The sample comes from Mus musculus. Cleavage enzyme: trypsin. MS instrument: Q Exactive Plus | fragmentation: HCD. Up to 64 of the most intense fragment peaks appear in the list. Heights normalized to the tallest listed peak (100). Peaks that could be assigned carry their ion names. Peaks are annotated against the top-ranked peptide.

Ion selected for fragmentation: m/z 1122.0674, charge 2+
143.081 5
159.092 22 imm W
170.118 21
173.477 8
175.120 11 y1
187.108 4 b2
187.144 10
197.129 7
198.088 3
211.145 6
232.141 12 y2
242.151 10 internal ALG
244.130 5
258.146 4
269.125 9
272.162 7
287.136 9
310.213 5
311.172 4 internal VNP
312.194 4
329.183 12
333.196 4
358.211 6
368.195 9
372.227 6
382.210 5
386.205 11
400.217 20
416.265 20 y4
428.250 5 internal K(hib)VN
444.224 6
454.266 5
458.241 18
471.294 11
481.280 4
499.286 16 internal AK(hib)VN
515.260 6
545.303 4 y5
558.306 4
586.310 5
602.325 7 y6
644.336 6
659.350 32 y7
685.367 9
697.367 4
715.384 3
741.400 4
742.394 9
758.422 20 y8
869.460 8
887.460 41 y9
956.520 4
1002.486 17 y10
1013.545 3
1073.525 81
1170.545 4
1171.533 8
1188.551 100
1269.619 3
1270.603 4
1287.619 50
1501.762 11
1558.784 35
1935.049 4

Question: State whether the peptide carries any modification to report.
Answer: Yes, the peptide is modified: carbamidomethylation on C3 and hydroxyisobutyrylation on K7.

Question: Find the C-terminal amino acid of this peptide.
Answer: Arginine, R.

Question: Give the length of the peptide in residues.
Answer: 20 residues in total.

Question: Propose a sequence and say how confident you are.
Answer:
1. VSC(cam)LWAK(hib)VNPDEVGGEALGR (prob. 90%)

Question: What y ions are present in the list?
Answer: y1, y2, y4, y5, y6, y7, y8, y9 and y10.

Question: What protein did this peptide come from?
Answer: Hemoglobin subunit beta-2 (Hbb-b2, P02089), residues 12 to 31 (not unique: other genes encoding it, 1).

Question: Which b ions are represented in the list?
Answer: b2.

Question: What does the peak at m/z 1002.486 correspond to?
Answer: m/z 1002.486 is labelled y10, which refers to the last 10 residues (DEVGGEALGR), charge 1+.